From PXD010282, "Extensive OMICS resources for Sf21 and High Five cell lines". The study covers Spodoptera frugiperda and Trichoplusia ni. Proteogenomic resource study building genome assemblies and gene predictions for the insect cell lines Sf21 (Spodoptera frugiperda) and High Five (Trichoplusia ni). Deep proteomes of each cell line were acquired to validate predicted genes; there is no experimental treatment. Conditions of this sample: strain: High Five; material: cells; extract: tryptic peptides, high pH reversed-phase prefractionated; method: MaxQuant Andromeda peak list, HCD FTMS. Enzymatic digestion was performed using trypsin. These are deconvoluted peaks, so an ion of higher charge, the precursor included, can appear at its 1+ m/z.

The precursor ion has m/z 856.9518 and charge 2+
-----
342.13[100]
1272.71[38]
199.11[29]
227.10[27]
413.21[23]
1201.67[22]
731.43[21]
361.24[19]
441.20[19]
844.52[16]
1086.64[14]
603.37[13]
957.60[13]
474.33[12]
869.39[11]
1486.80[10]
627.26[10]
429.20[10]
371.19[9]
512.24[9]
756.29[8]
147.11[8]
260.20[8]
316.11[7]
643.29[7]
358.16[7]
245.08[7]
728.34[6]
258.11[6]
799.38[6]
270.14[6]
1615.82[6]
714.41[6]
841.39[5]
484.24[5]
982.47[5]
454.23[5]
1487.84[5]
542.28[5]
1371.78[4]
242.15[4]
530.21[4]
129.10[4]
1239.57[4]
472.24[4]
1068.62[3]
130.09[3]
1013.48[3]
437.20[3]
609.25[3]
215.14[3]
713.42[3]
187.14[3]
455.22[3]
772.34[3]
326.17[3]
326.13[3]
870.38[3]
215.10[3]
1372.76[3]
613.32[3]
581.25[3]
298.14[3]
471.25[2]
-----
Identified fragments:
y1 +K 147.11
y2 +L 260.20
y3 +T 361.24
y4 +I 474.33
y5 +E 603.37
y6 +Q 731.43
y7 +I 844.52
y8 +L 957.60
y9 +E 1086.64
y10 +D 1201.67
y11 +A 1272.71
y12 +V 1371.78
y13 +D 1486.80
b2 +PE 227.10
b3 +D 342.13
b4 +V 441.20
b5 +A 512.24
b6 +D 627.26
b8 +EL 869.39
b9 +I 982.47
b11 +QE 1239.57
y1-H2O 129.10
y1-NH3 130.09
y6-H2O 713.42
y6-NH3 714.41
y9-H2O 1068.62
b6-H2O 609.25
a2 199.11
a4 413.21
a5 484.24
a8 841.39
int(IT-CO) 187.14
int(DV) 215.10
int(IT) 215.14
int(IQ) 242.15
int(ED) 245.08
int(QE) 258.11
int(ADE) 316.11
int(DEL) 358.16
int(IQE) 371.19
int(ADEL) 429.20
int(DELI) 471.25
int(QEIT) 472.24
Leading candidate: PEDVADELIQEITLK
Probability: 99%
Modified residues: none; Theoretical neutral mass: 1711.8880 Da; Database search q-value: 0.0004; Order not shown by the fragments: P1-E2